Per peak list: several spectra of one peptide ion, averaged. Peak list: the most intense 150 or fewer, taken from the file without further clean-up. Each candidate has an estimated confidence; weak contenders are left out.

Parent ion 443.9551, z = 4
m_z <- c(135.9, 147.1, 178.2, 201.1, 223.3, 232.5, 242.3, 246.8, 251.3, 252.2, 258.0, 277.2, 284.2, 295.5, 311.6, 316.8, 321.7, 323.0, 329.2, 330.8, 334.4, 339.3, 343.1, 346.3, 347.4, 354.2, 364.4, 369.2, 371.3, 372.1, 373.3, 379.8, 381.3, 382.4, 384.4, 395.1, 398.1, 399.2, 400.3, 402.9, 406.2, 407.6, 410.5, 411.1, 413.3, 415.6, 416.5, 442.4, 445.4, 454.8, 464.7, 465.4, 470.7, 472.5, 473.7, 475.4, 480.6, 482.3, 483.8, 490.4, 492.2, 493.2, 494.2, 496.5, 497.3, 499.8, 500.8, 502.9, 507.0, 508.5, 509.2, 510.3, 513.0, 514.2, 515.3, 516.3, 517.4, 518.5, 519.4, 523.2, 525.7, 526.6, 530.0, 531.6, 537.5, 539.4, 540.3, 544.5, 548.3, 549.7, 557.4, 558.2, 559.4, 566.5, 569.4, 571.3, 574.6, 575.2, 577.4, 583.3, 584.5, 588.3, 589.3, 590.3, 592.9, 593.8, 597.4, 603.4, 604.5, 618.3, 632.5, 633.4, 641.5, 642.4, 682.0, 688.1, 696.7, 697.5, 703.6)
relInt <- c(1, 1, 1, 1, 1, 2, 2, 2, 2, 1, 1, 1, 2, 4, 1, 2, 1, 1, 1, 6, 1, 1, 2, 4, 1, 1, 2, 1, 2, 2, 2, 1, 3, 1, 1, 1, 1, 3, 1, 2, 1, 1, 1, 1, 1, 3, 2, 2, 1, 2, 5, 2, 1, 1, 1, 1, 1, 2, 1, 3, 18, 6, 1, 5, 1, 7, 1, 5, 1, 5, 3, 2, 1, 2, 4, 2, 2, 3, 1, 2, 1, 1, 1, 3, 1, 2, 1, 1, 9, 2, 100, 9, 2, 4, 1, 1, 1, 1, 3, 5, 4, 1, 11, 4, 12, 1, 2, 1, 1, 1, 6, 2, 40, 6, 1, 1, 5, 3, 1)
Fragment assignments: 492.2 [b4] | 493.2 [b4 M+1] | 499.8 [y9++] | 548.3 [y10-H2O++] | 557.4 [y10++] | 589.3 [b5] | 590.3 [b5 M+1] | 592.9 [y11++] | 641.5 [y12++]
Assignment: YSLQPADDNHSFGHGK, probability 99%
PTMs: none
Calculated mass: 1771.7914 Da
Bonds covered: 4 of 15
Protein: Cation-efflux pump FieF (fieF, P69380)
Residues: 62-77
Protein's organism: Escherichia coli
Order not shown by the fragments: Y1-Q4, D8-K16

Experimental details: Taxon: Escherichia coli. Dissociation method: CID. Fragment masses are of low resolution, good to about 0.5 m/z.